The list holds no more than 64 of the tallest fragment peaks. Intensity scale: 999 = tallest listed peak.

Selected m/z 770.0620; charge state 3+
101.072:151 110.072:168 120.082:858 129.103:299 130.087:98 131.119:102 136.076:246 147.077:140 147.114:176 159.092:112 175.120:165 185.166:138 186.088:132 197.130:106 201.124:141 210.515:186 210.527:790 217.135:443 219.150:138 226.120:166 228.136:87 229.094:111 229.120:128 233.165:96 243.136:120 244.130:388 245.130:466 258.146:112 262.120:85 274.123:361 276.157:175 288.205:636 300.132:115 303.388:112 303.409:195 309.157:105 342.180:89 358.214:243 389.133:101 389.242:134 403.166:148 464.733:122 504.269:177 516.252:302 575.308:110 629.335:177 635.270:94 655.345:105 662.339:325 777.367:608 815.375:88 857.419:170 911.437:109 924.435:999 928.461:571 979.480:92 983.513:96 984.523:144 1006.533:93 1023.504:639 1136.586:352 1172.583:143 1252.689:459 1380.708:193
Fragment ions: 924.435 y8, 120.082 imm(F), 1023.504 y9, 777.367 y7, 928.461 b9, 245.130 int(PF), 217.135 int(PF-CO), 274.123 b2, 1136.586 y10, 662.339 y6, 516.252 b4, 129.103 y1-H2O, 358.214 int(PFI), 1380.708 y12, 629.335 b5, 504.269 y4, 147.114 y1, 276.157 y2, 857.419 b8, 403.166 int(C[Carbamidomethyl]LE), 1172.583 b11, 201.124 int(DI-CO), 389.242 y3, 186.088 int(NA), 229.120 int(DI), 243.136 int(LE), 300.132 int(GGNA), 258.146 y2-H2O, 229.094 int(GGN), 575.308 y5, 911.437 b9-NH3, 389.133 int(DSAD), 130.087 y1-NH3, 342.180 int(LGGN), 228.136 int(LGG)
Rank 1: IC[Carbamidomethyl]LELGGNAPFIVFDSADIEK
Est. probability: 99%
Modified residues: carbamidomethylation on C2 | Elemental formula: C104H162N24O33S | Theoretical neutral mass: 2307.1457 Da | Precursor error: +8.0 ppm | Intensity explained: 63% | Cleavages seen: 15 of 20 | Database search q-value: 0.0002 | Taxon: Drosophila melanogaster | Order taken from the database: I1-C2, L3-E4, G6-N8, P10-F11

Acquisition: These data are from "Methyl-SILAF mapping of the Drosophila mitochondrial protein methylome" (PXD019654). The sample was obtained from Drosophila melanogaster. Digestion: trypsin. Fragmentation was done with HCD.